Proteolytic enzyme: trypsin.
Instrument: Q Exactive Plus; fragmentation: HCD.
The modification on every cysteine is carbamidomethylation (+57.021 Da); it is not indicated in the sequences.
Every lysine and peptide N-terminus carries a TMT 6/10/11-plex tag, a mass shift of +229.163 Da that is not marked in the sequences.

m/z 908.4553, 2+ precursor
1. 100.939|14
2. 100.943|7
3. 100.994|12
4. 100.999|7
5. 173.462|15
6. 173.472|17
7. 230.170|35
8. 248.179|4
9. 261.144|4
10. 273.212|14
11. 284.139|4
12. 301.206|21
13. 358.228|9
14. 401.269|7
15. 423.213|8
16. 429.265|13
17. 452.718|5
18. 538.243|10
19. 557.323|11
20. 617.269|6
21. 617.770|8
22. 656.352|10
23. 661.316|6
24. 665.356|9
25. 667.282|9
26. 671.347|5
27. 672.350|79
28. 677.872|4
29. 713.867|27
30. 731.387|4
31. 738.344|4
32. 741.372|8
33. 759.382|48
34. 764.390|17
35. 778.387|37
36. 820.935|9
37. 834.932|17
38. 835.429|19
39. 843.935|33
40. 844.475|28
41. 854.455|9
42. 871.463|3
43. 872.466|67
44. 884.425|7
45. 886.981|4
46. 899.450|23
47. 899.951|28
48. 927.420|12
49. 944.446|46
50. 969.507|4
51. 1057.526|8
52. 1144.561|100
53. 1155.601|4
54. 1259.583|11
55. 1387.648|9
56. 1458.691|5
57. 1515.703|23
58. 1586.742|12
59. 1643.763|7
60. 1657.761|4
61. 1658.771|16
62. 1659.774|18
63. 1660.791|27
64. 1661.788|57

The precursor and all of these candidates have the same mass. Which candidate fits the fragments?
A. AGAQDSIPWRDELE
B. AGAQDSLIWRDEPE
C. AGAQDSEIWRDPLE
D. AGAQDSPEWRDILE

It's A: AGAQDSIPWRDELE.

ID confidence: 0.99
Explained peaks:
whole tag 230.170
y2 261.144
a1 273.212
int. PW 284.139
b1 301.206
b2 358.228
a3 401.269
b3 429.265
b4 557.323
b10++ 656.352
y5 661.316
b5 672.350
b11++ 713.867
a6 731.387
b6-H2O 741.372
b6 759.382
b12++ 778.387
b13++ 834.932
b13++ iso1 835.429
a7 844.475
b7-H2O 854.455
b7 872.466
precursor-H2O++ 899.450
precursor-NH3++ 899.951
y7-NH3 927.420
y7 944.446
y8 1057.526
y9 1144.561
b9 1155.601
y10 1259.583
y11 1387.648
y12 1458.691
y13 1515.703